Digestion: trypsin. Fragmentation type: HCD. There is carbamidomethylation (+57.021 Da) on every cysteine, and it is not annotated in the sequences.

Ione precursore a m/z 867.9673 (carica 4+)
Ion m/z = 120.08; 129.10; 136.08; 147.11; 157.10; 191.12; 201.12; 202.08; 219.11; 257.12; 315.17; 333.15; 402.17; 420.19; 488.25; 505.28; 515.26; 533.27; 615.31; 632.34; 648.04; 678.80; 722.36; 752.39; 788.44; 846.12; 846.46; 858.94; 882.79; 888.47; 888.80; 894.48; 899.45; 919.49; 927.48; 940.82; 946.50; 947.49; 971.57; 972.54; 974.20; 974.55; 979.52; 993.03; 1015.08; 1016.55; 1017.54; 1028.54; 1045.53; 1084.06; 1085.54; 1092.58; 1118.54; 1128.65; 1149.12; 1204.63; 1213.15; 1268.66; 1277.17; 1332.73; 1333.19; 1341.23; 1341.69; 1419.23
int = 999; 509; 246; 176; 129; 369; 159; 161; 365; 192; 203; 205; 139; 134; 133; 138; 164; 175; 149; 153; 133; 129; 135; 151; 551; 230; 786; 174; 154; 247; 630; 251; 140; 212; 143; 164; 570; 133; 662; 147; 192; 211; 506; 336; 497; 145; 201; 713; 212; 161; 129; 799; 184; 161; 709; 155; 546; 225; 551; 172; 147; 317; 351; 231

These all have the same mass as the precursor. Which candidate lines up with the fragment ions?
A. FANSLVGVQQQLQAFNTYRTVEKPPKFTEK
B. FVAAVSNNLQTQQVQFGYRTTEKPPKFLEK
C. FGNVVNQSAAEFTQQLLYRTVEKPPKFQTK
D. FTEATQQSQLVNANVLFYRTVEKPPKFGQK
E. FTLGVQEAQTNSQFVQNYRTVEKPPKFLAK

Choice A, FANSLVGVQQQLQAFNTYRTVEKPPKFTEK. Matches (b and y ions) = 21 for A, 4 for B, 2 for C, 1 for D and 2 for E.

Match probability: 0.90
Peak identities:
120.08 → immonium F
129.10 → y1-H2O
136.08 → immonium Y
147.11 → y1
157.10 → internal-VG
191.12 → a2
201.12 → internal-SL
202.08 → internal-NS
219.11 → b2
257.12 → internal-QQ
315.17 → internal-NSL
333.15 → b3
402.17 → b4-H2O
420.19 → b4
505.28 → a5
515.26 → b5-H2O
533.27 → b5
615.31 → b6-NH3
632.34 → b6
788.44 → b8
846.46 → y7
894.48 → y22+++
899.45 → b9-NH3
919.49 → y15++
927.48 → y23+++
946.50 → y24+++
974.55 → y8
979.52 → y25+++
993.03 → y16++
1028.54 → y17++
1084.06 → y18-NH3++
1092.58 → y18++
1149.12 → y19++
1204.63 → y20-NH3++
1213.15 → y20++
1268.66 → b12-NH3
1277.17 → y21++
1419.23 → y24++